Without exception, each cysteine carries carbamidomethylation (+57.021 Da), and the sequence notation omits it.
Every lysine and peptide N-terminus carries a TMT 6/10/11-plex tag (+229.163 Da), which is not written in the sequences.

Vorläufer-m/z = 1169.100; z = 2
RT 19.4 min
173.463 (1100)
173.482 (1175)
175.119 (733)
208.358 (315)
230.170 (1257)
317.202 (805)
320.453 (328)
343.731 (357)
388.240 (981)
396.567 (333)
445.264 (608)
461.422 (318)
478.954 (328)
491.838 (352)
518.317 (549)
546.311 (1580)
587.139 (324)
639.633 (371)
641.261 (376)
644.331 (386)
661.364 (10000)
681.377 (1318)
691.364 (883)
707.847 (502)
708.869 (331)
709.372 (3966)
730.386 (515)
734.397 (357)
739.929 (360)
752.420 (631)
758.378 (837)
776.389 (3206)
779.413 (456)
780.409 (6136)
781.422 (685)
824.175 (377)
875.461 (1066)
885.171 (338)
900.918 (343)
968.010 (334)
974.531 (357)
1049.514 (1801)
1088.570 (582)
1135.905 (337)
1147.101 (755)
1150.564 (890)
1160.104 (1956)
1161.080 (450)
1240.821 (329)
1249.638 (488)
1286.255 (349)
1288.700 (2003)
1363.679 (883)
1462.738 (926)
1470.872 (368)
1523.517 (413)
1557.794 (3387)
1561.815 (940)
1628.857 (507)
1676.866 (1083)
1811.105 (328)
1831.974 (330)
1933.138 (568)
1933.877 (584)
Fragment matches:
  175.119 y_1+
  230.170 intact tag
  317.202 b_1+
  388.240 b_2+
  445.264 b_3+
  518.317 a_4+
  546.311 b_4+
  644.331 y_6-NH3+
  661.364 y_6+
  681.377 a_5+
  691.364 b_5-H2O+
  709.372 b_5+
  752.420 a_6+
  758.378 y_7-H2O+
  776.389 y_7+
  780.409 b_6+
  875.461 y_8+
  974.531 y_9+
  1049.514 b_9+
  1088.570 y_10+
  1150.564 b_10+
  1160.104 parent-H2O++
  1249.638 b_11+
  1288.700 y_12+
  1363.679 b_12+
  1462.738 b_13+
  1557.794 y_15+
  1561.815 b_14+
  1676.866 b_15+
Rank 1: SAGTYAPGDTVNVVN(+0.98)GQSTLR (high)
Matched intensity: 76% | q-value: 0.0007 | From protein: Uncharacterized protein (CHLRE_18g750047v5, A0A2K3CNK7) | Protein's organism: Chlamydomonas reinhardtii | Neutral mass: 2336.185 Da | Residues whose order the peaks leave open: P7-D9, G16-L20

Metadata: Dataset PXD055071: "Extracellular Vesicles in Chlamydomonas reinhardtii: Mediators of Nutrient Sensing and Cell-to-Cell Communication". The sample was obtained from Chlamydomonas reinhardtii. Experimental condition: material: extracellular vesicles from culture medium. The digesting enzyme was trypsin. Instrument: Orbitrap Fusion (fragmentation by HCD).